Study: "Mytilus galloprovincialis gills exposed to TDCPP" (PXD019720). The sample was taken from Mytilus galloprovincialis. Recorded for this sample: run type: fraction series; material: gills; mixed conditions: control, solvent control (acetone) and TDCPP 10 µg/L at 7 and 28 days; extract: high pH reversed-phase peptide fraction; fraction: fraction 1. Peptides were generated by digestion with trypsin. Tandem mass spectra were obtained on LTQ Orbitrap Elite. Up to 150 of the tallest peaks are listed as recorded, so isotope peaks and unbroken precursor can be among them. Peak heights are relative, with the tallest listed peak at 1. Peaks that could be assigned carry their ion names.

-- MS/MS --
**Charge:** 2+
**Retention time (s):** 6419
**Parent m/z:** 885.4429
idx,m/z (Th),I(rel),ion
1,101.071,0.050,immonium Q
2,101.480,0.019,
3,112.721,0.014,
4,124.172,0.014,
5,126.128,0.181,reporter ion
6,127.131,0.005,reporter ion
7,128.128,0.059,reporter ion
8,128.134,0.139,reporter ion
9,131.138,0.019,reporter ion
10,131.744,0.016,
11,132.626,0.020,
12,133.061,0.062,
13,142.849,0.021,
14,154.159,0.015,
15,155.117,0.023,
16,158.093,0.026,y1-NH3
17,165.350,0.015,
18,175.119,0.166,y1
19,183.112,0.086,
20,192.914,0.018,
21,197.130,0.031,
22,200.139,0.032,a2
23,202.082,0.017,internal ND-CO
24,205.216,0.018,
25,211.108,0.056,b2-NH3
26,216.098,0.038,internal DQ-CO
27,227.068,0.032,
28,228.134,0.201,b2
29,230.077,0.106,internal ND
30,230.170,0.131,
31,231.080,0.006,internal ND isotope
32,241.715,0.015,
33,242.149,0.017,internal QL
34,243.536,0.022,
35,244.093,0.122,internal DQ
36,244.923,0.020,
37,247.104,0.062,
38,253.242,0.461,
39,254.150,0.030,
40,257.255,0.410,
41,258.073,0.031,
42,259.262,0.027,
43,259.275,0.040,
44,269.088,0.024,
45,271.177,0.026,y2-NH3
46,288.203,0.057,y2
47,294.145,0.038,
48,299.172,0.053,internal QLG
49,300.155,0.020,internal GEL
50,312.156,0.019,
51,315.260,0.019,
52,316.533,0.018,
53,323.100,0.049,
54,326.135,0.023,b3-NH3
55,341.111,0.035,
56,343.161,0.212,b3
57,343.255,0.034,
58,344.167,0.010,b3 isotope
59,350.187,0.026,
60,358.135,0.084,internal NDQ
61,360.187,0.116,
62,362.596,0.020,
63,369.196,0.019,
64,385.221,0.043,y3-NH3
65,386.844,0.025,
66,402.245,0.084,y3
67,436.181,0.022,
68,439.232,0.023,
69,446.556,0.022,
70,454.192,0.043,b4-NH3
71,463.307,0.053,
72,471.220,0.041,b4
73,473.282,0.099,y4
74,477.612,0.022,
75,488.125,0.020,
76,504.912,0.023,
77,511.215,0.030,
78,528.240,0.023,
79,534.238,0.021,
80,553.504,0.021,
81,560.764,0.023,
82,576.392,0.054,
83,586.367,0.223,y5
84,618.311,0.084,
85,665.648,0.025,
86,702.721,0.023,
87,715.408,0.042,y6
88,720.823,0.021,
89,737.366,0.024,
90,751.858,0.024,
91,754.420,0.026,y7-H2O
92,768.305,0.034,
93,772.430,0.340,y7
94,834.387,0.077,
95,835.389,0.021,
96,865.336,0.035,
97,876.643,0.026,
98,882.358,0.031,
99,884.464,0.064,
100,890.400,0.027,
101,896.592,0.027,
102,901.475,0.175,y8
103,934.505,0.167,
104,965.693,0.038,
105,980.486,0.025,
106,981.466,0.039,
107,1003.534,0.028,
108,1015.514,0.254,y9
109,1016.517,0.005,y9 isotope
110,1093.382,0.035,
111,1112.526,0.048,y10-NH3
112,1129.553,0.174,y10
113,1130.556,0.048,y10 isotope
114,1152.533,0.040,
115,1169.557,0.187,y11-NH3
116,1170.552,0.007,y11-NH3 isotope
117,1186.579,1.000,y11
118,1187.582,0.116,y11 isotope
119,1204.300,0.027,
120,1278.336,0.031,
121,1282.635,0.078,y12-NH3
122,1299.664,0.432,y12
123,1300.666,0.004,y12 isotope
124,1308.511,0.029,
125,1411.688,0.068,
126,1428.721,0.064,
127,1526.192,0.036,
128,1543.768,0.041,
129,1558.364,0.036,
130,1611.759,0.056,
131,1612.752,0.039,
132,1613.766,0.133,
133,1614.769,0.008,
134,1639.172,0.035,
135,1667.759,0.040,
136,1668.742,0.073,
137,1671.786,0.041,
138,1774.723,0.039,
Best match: LNDQLGNNEGELANLR
Assignment confidence: high, 99%
Theoretical neutral mass: 1768.8704 Da
Error: +0.5 ppm
Matched intensity: 56%
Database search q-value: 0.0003
Neutral mass: 1768.871 Da